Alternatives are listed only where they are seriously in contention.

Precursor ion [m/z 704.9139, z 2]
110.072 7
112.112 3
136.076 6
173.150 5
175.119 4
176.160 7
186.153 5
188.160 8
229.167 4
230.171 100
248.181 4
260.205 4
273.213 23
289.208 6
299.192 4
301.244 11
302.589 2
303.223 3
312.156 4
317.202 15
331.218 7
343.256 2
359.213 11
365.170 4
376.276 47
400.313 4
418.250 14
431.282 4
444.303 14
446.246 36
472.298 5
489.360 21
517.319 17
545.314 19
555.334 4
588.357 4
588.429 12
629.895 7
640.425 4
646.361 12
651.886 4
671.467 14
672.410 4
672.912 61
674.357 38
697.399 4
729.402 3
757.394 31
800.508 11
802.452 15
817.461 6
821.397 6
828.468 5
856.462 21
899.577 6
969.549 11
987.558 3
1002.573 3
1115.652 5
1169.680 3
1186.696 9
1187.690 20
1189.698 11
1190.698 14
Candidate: [+229.1629]-SEVEM[+15.9949]VIK[+229.1629] 99%
Modified residues: a TMT 6/10/11-plex tag on the N-terminus, oxidation on M5 and a TMT 6/10/11-plex tag on K8
Molecular formula: C56[13C]8H111N11[15N]2O19S
Intensity explained: 64%
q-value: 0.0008
Taxon: Mus musculus
Peak identities: y(1) (376.276); y(2) (489.360); y(3) (588.429); b(1) (317.202); b(2) (446.246); b(3) (545.314); b(4) (674.357); b(5) (821.397); y(4)-CH4SO (671.467); y(5)-CH4SO (800.508); y(6)-CH4SO (899.577); b(5)-CH4SO (757.394); b(6)-CH4SO (856.462); b(7)-CH4SO (969.549); a(1) (289.208); a(2) (418.250); a(3) (517.319); a(4) (646.361); prec-CH4SO 2+ (672.912); cleaved tag (230.171)

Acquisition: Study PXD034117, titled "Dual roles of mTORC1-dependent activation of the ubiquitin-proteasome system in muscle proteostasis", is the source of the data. The origin of the sample is Mus musculus. Conditions of this sample: material: skeletal muscle. The enzyme used for digestion was trypsin. Note that the instrument was Q Exactive HF.